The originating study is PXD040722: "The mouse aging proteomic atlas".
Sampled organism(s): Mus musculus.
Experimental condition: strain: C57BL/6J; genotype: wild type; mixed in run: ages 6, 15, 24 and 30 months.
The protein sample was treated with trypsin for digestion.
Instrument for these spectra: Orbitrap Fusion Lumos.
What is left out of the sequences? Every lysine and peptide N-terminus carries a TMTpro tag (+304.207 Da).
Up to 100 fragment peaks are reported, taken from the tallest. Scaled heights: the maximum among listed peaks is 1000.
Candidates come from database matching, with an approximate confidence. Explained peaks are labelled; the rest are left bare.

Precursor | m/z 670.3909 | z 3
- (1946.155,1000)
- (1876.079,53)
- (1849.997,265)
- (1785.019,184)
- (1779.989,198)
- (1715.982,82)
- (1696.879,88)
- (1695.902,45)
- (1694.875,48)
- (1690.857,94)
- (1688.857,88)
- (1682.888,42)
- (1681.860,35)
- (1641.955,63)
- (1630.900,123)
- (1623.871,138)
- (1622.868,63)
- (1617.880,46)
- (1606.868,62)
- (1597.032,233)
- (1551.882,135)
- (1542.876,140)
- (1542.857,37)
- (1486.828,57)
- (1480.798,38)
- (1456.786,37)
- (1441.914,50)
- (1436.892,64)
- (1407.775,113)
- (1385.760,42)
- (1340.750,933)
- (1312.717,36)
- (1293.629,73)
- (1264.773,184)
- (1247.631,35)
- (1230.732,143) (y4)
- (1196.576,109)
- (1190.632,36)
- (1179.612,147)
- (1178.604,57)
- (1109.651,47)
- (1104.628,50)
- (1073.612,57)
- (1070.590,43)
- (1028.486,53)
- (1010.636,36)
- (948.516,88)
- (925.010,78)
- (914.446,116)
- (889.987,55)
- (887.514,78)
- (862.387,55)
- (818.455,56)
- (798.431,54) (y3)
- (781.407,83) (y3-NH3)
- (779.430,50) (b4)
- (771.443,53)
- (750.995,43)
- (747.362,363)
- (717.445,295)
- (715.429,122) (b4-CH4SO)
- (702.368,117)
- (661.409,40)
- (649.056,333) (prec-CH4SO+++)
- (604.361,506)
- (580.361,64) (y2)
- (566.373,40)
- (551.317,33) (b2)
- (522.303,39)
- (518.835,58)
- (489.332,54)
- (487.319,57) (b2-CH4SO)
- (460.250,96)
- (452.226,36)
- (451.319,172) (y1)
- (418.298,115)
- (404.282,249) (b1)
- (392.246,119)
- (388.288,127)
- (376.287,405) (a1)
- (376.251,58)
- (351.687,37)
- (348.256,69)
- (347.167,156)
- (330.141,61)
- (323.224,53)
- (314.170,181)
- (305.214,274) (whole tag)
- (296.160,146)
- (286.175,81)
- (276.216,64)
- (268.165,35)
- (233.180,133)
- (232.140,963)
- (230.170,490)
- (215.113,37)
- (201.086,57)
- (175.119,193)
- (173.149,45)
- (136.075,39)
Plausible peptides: {"VM(ox)LDKW(diox)EK": 0.40, "something unlisted": 0.60}
Precursor neutral mass: 2008.151 Da